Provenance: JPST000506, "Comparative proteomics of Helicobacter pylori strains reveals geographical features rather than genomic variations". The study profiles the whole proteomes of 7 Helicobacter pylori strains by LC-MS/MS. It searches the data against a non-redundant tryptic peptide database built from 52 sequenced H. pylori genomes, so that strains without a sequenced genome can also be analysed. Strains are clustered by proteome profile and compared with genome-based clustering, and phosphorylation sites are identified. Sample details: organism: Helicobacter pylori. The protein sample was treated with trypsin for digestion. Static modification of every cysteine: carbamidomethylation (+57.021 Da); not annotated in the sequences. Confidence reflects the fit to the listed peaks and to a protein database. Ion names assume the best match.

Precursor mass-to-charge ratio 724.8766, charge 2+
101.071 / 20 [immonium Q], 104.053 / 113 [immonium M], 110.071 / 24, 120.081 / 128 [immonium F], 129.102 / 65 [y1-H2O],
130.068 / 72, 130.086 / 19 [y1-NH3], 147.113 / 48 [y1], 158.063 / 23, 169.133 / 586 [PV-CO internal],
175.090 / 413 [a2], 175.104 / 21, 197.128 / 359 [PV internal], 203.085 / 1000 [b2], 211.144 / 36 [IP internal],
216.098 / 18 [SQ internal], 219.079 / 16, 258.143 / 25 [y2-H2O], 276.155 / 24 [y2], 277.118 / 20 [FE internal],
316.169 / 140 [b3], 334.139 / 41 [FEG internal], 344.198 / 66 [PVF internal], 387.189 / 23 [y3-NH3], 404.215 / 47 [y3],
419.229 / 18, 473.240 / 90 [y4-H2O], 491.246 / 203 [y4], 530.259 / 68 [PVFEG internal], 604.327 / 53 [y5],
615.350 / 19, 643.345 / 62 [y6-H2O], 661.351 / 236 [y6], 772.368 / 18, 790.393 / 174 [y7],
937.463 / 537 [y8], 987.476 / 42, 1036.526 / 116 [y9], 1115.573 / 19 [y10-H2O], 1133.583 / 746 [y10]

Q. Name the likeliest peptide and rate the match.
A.
#1 MAIPVFEGISQEK | 0.99

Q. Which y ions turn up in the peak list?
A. y1, y2, y3, y4, y5, y6, y7, y8, y9 and y10.

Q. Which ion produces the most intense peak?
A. The peak at m/z 203.085 belongs to b2, i.e. the first 2 residues (MA), charge 1+.

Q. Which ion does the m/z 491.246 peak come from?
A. m/z 491.246 is due to y4, that is, the last 4 residues (SQEK), charge 1+.